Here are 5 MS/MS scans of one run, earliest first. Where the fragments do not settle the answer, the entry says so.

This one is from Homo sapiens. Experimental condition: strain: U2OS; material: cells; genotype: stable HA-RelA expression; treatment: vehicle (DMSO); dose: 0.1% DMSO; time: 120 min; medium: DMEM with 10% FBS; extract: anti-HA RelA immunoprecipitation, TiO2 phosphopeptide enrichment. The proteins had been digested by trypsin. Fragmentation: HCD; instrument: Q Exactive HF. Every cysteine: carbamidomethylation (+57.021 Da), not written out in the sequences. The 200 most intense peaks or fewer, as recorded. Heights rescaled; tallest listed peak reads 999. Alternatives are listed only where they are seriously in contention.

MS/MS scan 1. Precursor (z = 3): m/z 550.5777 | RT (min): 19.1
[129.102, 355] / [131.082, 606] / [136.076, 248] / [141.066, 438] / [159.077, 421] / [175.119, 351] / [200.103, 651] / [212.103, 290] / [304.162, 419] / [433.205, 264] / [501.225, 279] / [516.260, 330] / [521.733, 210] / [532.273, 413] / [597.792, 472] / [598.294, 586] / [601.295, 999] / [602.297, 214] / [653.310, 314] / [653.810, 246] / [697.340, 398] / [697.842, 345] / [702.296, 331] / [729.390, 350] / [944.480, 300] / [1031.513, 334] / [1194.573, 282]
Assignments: {"131.082": "a2", "136.076": "immonium Y", "141.066": "b2-H2O", "159.077": "b2", "175.119": "y1", "200.103": "int AQ", "212.103": "b3-H2O", "304.162": "y2", "433.205": "y3", "516.260": "y9-H3PO4 2+", "521.733": "y8 2+", "532.273": "y4", "597.792": "y10-H3PO4 2+", "598.294": "y10-H3PO4 2+ isotope", "601.295": "y5-H3PO4", "602.297": "y5-H3PO4 isotope", "697.340": "y12-H3PO4 2+", "697.842": "y12-H3PO4 2+ isotope", "702.296": "y11-NH3 2+", "729.390": "y6-H3PO4", "944.480": "y8-H3PO4", "1031.513": "y9-H3PO4", "1194.573": "y10-H3PO4"}
Call: GTAQYSSQKS[+79.9663]VEER
Probability: 0.99

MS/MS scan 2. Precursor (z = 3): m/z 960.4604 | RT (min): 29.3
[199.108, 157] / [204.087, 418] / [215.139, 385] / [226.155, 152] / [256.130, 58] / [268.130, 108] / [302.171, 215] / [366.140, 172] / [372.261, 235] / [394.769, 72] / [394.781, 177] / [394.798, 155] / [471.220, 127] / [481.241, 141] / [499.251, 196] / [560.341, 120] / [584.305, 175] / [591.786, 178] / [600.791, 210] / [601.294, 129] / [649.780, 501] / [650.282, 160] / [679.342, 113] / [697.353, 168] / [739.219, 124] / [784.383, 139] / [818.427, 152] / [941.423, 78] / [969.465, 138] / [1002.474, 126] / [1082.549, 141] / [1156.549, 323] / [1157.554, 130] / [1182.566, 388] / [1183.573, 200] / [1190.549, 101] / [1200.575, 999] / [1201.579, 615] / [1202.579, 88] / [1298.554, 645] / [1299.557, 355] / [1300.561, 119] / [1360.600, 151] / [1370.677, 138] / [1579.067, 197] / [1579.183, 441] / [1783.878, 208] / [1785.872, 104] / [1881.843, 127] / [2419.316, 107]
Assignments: {"199.108": "int PT", "215.139": "b2", "226.155": "int PK", "256.130": "int PAS", "302.171": "b3", "372.261": "y3", "471.220": "int PTSQG", "499.251": "int PASATA", "560.341": "y5", "584.305": "int PTSQGI", "600.791": "y11-H3PO4 2+", "601.294": "y11-H3PO4 2+ isotope", "649.780": "y11 2+", "650.282": "y11 2+ isotope", "739.219": "int PTS[+79.9663]DEE", "818.427": "y7", "941.423": "y17 2+", "1002.474": "y9-H3PO4", "1190.549": "y23 2+", "1200.575": "y11-H3PO4", "1201.579": "y11-H3PO4 isotope", "1202.579": "y11-H3PO4 2nd isotope", "1298.554": "y11", "1299.557": "y11 isotope", "1300.561": "y11 2nd isotope", "1370.677": "y13-H3PO4", "1783.878": "y17-H3PO4", "1881.843": "y17"}
Call: TLSPTPASATAPTSQGIPTS[+79.9663]DEESTPKK
Probability: 0.80
Next best: TLSPTPASATAPTSQGIPT[+79.9663]SDEESTPKK, 0.05
Same sequence; the site is what is uncertain.

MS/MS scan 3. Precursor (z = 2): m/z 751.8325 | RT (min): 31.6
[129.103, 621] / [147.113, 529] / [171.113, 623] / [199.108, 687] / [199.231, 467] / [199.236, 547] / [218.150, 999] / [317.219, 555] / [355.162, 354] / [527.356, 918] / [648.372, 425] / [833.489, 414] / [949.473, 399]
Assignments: {"129.103": "y1-H2O", "147.113": "y1", "171.113": "a2", "199.108": "b2", "218.150": "y2", "317.219": "y3", "527.356": "y5", "949.473": "y9"}
Call: TPTSS[+79.9663]PASS[+79.9663]PLVAK
Probability: 0.30
Next best: TPTS[+79.9663]SPASS[+79.9663]PLVAK, 0.15; TPT[+79.9663]SSPASS[+79.9663]PLVAK, 0.10; TPTSS[+79.9663]PAS[+79.9663]SPLVAK, 0.10
Same sequence; the site is what is uncertain.

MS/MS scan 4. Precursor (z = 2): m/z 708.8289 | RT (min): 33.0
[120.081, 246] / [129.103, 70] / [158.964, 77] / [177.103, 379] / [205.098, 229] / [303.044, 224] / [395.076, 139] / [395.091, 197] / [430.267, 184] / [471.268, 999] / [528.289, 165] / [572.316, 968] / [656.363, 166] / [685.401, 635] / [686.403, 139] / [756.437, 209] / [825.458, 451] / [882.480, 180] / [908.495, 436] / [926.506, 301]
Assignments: {"120.081": "immonium F", "177.103": "a2", "205.098": "b2", "471.268": "y5", "572.316": "y6", "685.401": "y7", "686.403": "y7 isotope", "756.437": "y8", "825.458": "y9-H3PO4", "926.506": "y10-H3PO4"}
Call: GFSTTS[+79.9663]AITPAAGR
Probability: 0.95

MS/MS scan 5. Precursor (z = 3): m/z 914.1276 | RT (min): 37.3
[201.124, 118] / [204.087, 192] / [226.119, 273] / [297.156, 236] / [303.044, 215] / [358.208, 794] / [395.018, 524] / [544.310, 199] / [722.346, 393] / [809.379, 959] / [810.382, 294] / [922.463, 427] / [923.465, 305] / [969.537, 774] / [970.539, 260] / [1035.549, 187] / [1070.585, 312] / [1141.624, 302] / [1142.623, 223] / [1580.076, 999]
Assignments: {"201.124": "b2", "358.208": "y3", "544.310": "y5", "969.537": "y9", "970.539": "y9 isotope", "1070.585": "y10", "1141.624": "y11", "1142.623": "y11 isotope"}
Call: LSVGAVS[+79.9663]SKPTT[+79.9663]PTIATPQTVSVPNK
Probability: 0.15
Next best: LSVGAVSS[+79.9663]KPTT[+79.9663]PTIATPQTVSVPNK, 0.10; LSVGAVS[+79.9663]S[+79.9663]KPTTPTIATPQTVSVPNK, 0.05; LSVGAVSSKPTT[+79.9663]PT[+79.9663]IATPQTVSVPNK, 0.05
Same sequence; the site is what is uncertain.